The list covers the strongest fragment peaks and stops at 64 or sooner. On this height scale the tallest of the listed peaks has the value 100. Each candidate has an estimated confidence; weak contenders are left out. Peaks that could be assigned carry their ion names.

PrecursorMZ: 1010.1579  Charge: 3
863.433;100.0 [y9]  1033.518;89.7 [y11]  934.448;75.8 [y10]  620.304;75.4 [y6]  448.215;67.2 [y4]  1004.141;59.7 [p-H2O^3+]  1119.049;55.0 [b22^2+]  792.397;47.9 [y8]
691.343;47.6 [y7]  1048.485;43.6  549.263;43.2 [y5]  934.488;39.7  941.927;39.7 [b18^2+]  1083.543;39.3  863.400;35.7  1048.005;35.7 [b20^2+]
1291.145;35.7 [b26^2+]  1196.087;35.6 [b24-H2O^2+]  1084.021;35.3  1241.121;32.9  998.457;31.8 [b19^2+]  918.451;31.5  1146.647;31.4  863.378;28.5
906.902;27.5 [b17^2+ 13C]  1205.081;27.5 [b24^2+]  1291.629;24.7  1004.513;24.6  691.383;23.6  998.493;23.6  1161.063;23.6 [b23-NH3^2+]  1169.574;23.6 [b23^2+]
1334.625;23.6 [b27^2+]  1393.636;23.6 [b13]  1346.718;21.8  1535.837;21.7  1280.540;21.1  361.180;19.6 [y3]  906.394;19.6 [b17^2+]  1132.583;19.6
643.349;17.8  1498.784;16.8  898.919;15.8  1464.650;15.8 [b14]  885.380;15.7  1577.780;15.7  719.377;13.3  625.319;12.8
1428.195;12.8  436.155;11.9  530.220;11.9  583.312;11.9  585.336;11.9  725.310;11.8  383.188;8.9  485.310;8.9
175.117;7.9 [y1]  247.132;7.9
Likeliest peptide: ISPHVDNTADDLDAFAEALVAATAATSGER
Confidence: strong, 90%
Modifications: none; Molecular formula: C128H202N36O49; Mass error: +3.2 ppm; Share of listed intensity explained: 60%; Bond coverage: 14 of 29; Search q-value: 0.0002; Observed mass: 3027.452 Da

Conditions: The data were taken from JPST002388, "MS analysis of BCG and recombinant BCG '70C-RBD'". The study checks expression of a recombinant fusion protein (MPB70 C-terminal region with the SARS-CoV-2 spike receptor-binding domain) in Mycobacterium bovis BCG. Culture filtrate and cell lysate of parental BCG and recombinant BCG 70C-RBD were separated by SDS-PAGE, and bands near 40 and 60 kDa were analysed by LC-MS/MS. Sample conditions: organism: Mycobacterium bovis BCG; medium: Sauton medium; extract: SDS-PAGE gel band, in-gel trypsin digest. Protease used: trypsin. MS/MS acquired on TripleTOF 5600.